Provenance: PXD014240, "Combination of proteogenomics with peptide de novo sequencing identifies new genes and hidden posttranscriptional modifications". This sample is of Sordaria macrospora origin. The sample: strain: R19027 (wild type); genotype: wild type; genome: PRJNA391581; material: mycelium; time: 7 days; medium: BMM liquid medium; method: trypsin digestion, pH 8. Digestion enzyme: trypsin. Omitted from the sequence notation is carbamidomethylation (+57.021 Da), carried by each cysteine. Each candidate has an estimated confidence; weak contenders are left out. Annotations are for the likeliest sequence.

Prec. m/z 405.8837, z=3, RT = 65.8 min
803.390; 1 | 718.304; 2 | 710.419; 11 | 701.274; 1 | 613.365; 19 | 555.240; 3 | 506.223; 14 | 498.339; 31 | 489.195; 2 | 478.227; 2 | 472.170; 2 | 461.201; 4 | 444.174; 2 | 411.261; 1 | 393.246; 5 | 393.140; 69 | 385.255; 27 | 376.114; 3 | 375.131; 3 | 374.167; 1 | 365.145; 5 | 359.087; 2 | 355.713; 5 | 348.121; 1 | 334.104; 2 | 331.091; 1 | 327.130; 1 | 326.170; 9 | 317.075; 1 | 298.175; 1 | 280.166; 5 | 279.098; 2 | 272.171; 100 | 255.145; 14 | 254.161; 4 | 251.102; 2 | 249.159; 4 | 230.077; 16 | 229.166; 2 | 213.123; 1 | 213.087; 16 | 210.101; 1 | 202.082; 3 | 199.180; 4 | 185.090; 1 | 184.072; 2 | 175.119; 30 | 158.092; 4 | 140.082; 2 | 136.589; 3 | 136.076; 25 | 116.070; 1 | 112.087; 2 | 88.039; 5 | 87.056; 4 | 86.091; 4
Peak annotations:
- y1 +R, 175.119
- y2 +P, 272.171
- y2++, 136.589
- y3 +I, 385.255
- y4 +L, 498.339
- y5 +D, 613.365
- y6 +P, 710.419
- y6++, 355.713
- b2 +ND, 230.077
- b3 +Y, 393.140
- b4 +I, 506.223
- b6 +PD, 718.304
- y1-NH3, 158.092
- y2-H2O, 254.161
- y2-NH3, 255.145
- b3-H2O, 375.131
- b3-NH3, 376.114
- b4-NH3, 489.195
- b6-NH3, 701.274
- a1, 87.056
- a2, 202.082
- a3, 365.145
- a4, 478.227
- int(PD-CO), 185.090
- int(PD), 213.087
- int(DY-CO), 251.102
- int(DY), 279.098
- int(IPD), 326.170
- immonium D, 88.039
- immonium R-NH3, 112.087
- immonium Y, 136.076
Peptide call: NDYIPDLIPR 99%
Elemental formula: C55H86N14O17 | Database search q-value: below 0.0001 | From protein: Mannose-6-phosphate isomerase (SMACR_09165, A0A8S8ZWY9) | Protein positions: 218-227 | Species: Sordaria macrospora | Residues whose order the peaks leave open: N1-D2